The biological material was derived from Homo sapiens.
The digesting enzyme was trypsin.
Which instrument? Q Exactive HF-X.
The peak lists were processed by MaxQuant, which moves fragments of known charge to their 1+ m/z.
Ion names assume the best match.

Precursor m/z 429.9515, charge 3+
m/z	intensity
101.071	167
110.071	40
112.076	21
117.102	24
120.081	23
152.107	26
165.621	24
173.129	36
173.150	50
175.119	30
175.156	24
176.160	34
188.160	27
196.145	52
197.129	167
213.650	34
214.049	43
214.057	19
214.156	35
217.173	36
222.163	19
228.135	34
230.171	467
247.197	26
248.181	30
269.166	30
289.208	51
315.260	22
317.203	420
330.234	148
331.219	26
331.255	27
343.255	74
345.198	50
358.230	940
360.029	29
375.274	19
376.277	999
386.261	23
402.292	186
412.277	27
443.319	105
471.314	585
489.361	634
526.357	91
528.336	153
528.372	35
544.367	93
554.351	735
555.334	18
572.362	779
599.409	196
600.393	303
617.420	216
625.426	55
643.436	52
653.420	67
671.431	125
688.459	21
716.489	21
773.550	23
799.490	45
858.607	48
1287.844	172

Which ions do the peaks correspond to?
y1 = 376.277; y2 = 489.361; y3 = 617.420; y4 = 716.489; b1 = 358.230; b2 = 471.314; b3 = 572.362; b4 = 671.431; b5 = 799.490; y3-H2O = 599.409; y3-NH3 = 600.393; b3-H2O = 554.351; b3-NH3 = 555.334; b4-H2O = 653.420; a1 = 330.234; a2 = 443.319; a3 = 544.367; a4 = 643.436; p = 1287.844; internal VQ = 228.135; Q immonium = 101.071; tag ion = 230.171

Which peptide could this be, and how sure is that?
{"[TMT6plex]-QLTVQLK[TMT6plex]": 0.99}

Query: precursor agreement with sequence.
The theoretical m/z is 429.9515, which gives an error of -0.1 ppm.

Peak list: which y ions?
y1, y2, y3 and y4.

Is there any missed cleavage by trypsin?
No missed sites.

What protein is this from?
KN motif and ankyrin repeat domain-containing protein 2 (KANK2, Q63ZY3), residues 225 to 231.